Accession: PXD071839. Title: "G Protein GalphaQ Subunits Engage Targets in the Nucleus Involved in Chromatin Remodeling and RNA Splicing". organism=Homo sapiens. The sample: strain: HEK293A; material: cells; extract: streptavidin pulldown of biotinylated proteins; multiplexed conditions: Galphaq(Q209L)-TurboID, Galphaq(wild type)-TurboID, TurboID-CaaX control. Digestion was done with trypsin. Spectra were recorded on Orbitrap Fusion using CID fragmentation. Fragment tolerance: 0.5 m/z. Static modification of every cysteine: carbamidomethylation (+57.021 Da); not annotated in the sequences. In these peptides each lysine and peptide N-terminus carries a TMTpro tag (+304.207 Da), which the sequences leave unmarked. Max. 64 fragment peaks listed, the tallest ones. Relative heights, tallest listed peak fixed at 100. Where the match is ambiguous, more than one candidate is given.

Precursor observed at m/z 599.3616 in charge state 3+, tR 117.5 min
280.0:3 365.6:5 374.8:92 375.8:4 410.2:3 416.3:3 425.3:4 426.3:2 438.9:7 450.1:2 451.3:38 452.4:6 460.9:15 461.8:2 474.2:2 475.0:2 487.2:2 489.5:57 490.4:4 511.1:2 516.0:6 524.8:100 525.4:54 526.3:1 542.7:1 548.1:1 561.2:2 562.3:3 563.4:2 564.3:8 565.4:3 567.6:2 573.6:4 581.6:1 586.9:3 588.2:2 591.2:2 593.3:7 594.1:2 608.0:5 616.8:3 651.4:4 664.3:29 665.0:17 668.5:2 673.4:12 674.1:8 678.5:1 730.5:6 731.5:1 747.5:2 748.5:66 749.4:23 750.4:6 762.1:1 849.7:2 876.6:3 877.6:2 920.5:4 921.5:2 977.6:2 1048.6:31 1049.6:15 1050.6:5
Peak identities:
- 451.3: y1
- 651.4: y3
- 748.5: y4
- 374.8: y4²⁺
- 876.6: y6
- 438.9: y6²⁺
- 474.2: y7²⁺
- 562.3: b3
- 425.3: b6²⁺
- 920.5: b7
- 460.9: b7²⁺
- 977.6: b8
- 489.5: b8²⁺
- 1048.6: b9
- 524.8: b9²⁺
- 573.6: b10²⁺
- 616.8: b11²⁺
- 673.4: b12²⁺
- 730.5: y4-H2O
- 664.3: b12-H2O²⁺
- 452.4: y1 iso1
- 731.5: y4-H2O iso1
- 749.4: y4 iso1
- 877.6: y6 iso1
- 921.5: b7 iso1
- 1049.6: b9 iso1
Candidate sequences: {"SGLSSLAGAPSLK": "99%"}
Chemical formula: C67[13C]14H140N16[15N]4O24
Explained intensity: 75%
Cleavages seen: 8 of 12
Source protein: Centrosomal protein 43 (CEP43, O95684)
Protein positions: 291-303
Observed mass: 1795.063 Da